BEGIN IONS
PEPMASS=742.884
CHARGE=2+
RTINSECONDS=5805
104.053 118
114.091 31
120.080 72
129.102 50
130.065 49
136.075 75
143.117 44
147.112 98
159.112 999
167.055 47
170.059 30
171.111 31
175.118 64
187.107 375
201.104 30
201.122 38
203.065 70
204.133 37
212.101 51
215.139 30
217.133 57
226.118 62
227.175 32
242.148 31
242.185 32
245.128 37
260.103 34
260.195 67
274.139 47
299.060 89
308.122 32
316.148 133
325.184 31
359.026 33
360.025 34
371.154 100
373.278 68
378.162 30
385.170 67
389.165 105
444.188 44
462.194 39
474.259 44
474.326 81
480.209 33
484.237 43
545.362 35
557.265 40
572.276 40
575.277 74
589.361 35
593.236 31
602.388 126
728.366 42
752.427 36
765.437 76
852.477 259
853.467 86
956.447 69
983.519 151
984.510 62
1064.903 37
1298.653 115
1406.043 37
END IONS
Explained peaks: 104.053 (imm(M)) | 129.102 (y1-H2O) | 136.075 (imm(Y)) | 147.112 (y1) | 159.112 (a2) | 187.107 (b2) | 203.065 (int SD) | 215.139 (int TL) | 217.133 (int LM-CO) | 227.175 (int LL) | 242.185 (y2-H2O) | 245.128 (int LM) | 260.195 (y2) | 274.139 (b3) | 308.122 (int SYG) | 316.148 (int SDL) | 371.154 (b4-H2O) | 373.278 (y3) | 389.165 (b4) | 474.326 (y4) | 484.237 (b5-H2O) | 545.362 (y5) | 602.388 (y6) | 852.477 (y8) | 983.519 (y9) | 1298.653 (y12)
Best candidate: SVSDLMSYGATLLK
Estimated confidence: high, 99%
Close rivals: nothing close
Modified residues: none
Theoretical neutral mass: 1483.7592 Da
Share of listed intensity explained: 65%
Cleavages seen: 11 of 13
Source protein: Urease subunit gamma (ureA, A0A0K2G9N5)
Organism: Nitrospira moscoviensis
Residues whose order the peaks leave open: S1-V2, S7-Y8

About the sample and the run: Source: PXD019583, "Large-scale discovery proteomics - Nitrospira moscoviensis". Organism: Nitrospira moscoviensis. Sample details: run type: fraction series; strain: M-1; genome: NZ_CP011801.1; material: cells; medium: NOB mineral salts medium with nitrite; setting: membrane bioreactor, steady state; extract: soluble protein fraction, high pH reversed-phase fractionated; fraction: high pH fraction 7. Peptides were produced with trypsin as the protease. Mass spectrometer used: Q Exactive.